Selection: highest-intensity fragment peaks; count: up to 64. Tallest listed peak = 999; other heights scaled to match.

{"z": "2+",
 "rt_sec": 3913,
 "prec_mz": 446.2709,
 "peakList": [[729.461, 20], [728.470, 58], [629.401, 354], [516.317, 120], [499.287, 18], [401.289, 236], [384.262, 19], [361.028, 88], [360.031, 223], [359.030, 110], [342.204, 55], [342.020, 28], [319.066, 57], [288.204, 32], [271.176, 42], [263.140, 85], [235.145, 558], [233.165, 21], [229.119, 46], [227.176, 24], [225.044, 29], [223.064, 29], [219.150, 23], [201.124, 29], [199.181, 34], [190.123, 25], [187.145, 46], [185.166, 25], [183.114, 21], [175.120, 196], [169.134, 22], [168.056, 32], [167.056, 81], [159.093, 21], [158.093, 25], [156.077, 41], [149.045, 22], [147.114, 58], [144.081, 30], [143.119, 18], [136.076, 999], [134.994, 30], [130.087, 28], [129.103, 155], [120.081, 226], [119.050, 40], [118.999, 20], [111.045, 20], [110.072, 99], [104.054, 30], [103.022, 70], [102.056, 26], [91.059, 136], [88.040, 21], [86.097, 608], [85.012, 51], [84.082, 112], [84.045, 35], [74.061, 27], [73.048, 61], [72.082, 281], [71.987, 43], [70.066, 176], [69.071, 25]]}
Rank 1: YVIDLIR [0.99]
Chemical formula: C42H70N10O11
Monoisotopic mass: 890.5226 Da
Mass error: +5.3 ppm
Protein: Large ribosomal subunit protein uL22 (rplV, Q1Q152)
Residues: 19-25
Matched peaks: 136.076 (immonium Y), 86.097 (immonium L/I), 235.145 (a2), 629.401 (y5), 72.082 (immonium V), 401.289 (y3), 175.120 (y1), 516.317 (y4), 263.140 (b2), 728.470 (y6), 342.204 (int. IDL), 229.119 (int. ID), 271.176 (y2-17), 199.181 (int. LI-28), 288.204 (y2), 201.124 (int. ID-28), 158.093 (y1-17), 227.176 (int. LI), 88.040 (immonium D), 384.262 (y3-17), 499.287 (y4-17)

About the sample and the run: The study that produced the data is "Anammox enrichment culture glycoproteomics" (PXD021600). Organisms in this study: Candidatus Kuenenia stuttgartensis and Candidatus Brocadia sapporoensis. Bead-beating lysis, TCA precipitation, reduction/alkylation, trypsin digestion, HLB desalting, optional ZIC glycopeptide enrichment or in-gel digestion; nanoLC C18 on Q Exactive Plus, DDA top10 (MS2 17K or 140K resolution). Conditions of this sample: material: enrichment culture biomass. Digestion was done with trypsin. Fragmentation by HCD.